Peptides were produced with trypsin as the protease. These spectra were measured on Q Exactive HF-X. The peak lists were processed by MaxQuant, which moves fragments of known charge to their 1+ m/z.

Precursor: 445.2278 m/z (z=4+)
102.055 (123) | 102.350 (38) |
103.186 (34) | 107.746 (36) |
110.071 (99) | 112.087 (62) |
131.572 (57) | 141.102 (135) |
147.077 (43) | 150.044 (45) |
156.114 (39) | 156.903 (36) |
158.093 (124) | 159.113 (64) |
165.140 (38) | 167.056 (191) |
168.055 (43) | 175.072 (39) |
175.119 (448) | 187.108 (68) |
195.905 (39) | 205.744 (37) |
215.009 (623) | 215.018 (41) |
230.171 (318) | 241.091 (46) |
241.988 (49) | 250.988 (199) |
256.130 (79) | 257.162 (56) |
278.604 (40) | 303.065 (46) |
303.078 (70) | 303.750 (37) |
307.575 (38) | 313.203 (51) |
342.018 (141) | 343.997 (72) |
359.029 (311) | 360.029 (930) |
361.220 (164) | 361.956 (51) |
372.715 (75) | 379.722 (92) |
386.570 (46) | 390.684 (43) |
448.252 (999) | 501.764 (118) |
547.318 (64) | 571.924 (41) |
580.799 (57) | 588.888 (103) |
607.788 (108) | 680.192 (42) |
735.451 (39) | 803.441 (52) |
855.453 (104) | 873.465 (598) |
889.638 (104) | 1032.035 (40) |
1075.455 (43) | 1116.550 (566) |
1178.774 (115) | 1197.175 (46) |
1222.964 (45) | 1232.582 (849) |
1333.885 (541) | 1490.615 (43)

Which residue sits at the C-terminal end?
R, arginine.

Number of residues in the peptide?
Its length is 13 residues.

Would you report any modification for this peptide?
Yes. To report: a TMT 6/10/11-plex tag on K2.

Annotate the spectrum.
448.252 y4; 873.465 b5; 1116.550 b7; 175.119 y1; 230.171 intact tag; 361.220 y3; 158.093 y1-NH3; 102.055 a1; 855.453 b5-H2O; 379.722 b4++; 547.318 y5; 112.087 imm R-NH3; 257.162 y2-NH3; 313.203 b3-H2O++

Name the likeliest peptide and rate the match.
EK[TMT6plex]RDDQDDVSSVR
Est. probability: 0.99
Runners-up: none close

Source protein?
La-related protein 1B (LARP1B, Q659C4), residues 126 to 138.

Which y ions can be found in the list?
y1, y3, y4 and y5.

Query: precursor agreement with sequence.
Expected m/z 445.2274; deviation +0.9 ppm.